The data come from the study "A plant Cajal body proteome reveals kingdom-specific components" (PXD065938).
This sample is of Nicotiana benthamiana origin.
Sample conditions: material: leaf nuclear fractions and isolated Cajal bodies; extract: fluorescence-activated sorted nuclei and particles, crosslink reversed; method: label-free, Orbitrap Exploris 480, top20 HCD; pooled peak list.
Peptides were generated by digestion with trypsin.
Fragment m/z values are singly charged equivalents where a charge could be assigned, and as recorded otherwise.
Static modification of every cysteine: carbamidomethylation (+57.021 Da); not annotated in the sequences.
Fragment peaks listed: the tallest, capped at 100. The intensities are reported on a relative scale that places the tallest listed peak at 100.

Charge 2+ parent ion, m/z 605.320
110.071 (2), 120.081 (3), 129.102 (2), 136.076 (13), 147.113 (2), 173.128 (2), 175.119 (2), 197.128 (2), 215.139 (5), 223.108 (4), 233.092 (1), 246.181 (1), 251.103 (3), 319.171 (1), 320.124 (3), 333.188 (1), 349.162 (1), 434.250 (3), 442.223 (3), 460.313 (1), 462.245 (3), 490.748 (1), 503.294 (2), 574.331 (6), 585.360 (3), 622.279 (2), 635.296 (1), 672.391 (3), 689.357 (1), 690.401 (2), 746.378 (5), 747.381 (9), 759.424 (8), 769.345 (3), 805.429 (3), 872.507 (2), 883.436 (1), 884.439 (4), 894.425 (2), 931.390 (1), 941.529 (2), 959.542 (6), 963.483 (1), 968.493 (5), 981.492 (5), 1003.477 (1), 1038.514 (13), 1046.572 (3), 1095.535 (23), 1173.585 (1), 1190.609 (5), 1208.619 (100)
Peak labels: y1 +K (147.113), y2 +V (246.181), y5 +PLE (585.360), y6 +S (672.391), y7 +S (759.424), y8 +I (872.507), y9 +S (959.542), y10 +S (1046.572), b2 +YS (251.103), y1-H2O (129.102), y9-H2O (941.529), b2-H2O (233.092), b3-H2O (320.124), a2 (223.108), immonium Y (136.076)
Hits:
- YSSISSPLEVK: 0.99
Backbone bonds with an ion: 8 of 10
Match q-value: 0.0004
Observed mass: 1208.625 Da
Stretches of unproven order: P7-E9